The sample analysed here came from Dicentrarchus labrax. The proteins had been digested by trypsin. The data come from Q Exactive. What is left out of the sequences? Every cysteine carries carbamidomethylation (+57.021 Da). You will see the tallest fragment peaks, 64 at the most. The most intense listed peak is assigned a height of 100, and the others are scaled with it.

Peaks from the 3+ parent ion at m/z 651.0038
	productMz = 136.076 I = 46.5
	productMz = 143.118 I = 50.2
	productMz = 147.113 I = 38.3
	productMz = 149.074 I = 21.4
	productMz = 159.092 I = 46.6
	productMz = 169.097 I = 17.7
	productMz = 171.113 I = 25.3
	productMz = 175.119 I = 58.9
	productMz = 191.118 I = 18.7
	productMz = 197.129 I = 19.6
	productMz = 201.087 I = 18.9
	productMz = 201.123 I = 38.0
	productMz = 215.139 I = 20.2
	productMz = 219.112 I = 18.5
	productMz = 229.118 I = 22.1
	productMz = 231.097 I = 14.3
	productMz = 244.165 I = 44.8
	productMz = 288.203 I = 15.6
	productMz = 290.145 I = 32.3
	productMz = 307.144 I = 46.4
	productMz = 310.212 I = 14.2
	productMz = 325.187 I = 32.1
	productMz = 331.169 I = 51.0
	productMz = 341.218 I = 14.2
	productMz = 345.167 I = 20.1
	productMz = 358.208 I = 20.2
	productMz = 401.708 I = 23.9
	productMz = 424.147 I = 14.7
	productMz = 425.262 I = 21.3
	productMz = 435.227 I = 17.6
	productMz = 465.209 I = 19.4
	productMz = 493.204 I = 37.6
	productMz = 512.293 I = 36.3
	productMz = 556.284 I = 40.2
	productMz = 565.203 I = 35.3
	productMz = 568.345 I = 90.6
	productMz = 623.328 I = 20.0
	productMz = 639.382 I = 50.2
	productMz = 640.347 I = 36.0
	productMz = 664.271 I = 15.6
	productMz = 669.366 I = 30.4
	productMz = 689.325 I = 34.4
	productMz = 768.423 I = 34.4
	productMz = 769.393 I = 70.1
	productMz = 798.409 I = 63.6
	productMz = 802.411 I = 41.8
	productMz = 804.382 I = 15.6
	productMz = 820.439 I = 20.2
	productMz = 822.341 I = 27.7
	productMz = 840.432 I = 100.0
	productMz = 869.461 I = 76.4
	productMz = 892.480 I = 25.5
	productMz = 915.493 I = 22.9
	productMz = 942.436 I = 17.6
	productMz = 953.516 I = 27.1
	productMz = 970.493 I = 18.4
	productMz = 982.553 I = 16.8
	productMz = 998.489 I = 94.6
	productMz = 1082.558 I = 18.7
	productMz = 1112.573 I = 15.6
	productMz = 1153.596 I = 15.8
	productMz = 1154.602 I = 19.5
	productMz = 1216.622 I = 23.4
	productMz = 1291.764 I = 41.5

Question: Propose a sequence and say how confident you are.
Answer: GRVNELEAELAEQSHLR, probability 0.99

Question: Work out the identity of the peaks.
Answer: 175.119 (y1); 288.203 (y2); 425.262 (y3); 435.227 (b8 2+); 512.293 (y4); 556.284 (b5); 623.328 (y5-NH3); 640.347 (y5); 669.366 (b6); 769.393 (y6); 798.409 (b7); 840.432 (y7); 953.516 (y8); 970.493 (a9); 998.489 (b9); 1082.558 (y9); 1153.596 (y10); 1154.602 (y10 13C)

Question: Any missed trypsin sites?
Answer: Yes; the enzyme missed 1, after R2.

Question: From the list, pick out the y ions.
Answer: y1, y2, y3, y4, y5, y6, y7, y8, y9 and y10.

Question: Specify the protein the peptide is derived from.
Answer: Huntingtin-interacting protein 1-related protein (hip1, A0A8C4DZM6), residues 407 to 423.